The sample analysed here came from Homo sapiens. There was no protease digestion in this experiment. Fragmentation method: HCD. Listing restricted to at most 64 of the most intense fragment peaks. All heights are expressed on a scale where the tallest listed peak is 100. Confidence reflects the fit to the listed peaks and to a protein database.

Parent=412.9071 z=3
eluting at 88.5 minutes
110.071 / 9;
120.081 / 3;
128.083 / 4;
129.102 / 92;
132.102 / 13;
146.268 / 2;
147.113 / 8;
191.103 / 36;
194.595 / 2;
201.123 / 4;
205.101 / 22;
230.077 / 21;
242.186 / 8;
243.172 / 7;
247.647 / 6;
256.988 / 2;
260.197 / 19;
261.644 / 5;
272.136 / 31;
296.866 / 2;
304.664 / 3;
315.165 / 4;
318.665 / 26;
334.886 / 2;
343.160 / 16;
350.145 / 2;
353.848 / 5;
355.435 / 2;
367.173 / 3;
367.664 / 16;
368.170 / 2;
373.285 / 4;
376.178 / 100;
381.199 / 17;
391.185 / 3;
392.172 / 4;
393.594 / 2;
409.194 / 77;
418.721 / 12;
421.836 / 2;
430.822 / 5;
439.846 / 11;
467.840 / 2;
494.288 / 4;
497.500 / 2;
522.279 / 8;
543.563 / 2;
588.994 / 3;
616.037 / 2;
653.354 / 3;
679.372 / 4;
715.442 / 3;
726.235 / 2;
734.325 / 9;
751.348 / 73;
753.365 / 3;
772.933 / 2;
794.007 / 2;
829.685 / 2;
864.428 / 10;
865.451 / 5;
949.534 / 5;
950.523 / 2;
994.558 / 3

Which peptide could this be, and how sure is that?
RDHINDIIKI (prob. 99%)

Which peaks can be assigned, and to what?
110.071 immonium H; 132.102 y1; 205.101 b3^2+; 230.077 internal-ND; 242.186 y2-H2O; 243.172 y2-NH3; 260.197 y2; 261.644 b4^2+; 272.136 b2; 318.665 b5^2+; 343.160 internal-IND; 367.173 b6-H2O^2+; 367.664 b6-NH3^2+; 373.285 y3; 376.178 b6^2+; 381.199 a3; 391.185 b3-H2O; 392.172 b3-NH3; 409.194 b3; 522.279 b4; 715.442 y6; 734.325 b6-NH3; 751.348 b6; 864.428 b7

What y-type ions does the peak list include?
y1, y2, y3 and y6.

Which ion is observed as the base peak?
The annotation at m/z 376.178 is b6^2+, which stands for the first 6 residues (RDHIND), charge 2+.

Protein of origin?
Ras GTPase-activating-like protein IQGAP1 (IQGAP1, P46940), residues 833 to 842.